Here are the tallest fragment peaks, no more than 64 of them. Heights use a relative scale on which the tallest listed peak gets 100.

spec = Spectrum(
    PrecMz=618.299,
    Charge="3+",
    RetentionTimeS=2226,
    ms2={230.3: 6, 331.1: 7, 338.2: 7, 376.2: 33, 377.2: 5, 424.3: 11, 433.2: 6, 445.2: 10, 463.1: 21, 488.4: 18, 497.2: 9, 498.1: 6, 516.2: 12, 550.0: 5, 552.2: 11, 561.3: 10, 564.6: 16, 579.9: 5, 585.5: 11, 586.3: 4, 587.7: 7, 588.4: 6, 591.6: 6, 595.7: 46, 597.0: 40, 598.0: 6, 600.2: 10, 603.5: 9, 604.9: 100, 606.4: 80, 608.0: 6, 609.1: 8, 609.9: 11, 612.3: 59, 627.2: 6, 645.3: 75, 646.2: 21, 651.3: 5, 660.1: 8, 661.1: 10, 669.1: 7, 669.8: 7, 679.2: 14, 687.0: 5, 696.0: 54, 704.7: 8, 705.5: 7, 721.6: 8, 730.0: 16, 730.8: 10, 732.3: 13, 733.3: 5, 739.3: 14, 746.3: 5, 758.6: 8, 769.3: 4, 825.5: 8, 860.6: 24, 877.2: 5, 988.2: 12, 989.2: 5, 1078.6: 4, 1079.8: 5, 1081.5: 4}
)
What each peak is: 376.2 is y1, 463.1 is y2, 679.2 is y4, 433.2 is y5²⁺, 497.2 is y6²⁺, 561.3 is y7²⁺, 604.9 is y8²⁺, 704.7 is y10²⁺, 769.3 is y11²⁺, 445.2 is b4, 516.2 is b5, 732.3 is b7, 988.2 is b9, 587.7 is b10²⁺, 696.0 is b12²⁺, 739.3 is b13²⁺, 627.2 is b6-H2O, 645.3 is b6 or b11²⁺, 612.3 is precursor-H2O³⁺, 377.2 is y1 M+1, 733.3 is b7 M+1, 989.2 is b9 M+1
Candidate sequences:
  VSEEAESQQWDTSK(tmt) (99%)
Mods: a TMT 6/10/11-plex tag on K14 | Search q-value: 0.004 | Taxon: Mus musculus | Order not fixed by the main ion series: V1-E3, D11-T12

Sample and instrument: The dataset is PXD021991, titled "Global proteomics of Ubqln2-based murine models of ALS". The study's record names Homo sapiens and Mus musculus. The study asks how loss or mutation of the proteasome shuttle UBQLN2, linked to familial ALS/FTD, changes the proteome of mouse neural tissue. This dataset is one TMT10-plex of hippocampus from Ubqln2 knockout and wild-type littermate male mice. It was split into 12 high-pH reversed-phase fractions, each analysed by SPS-MS3. Digestion of the proteins employed trypsin. Note that fragmentation was by CID. Fragment tolerance: 0.5 m/z.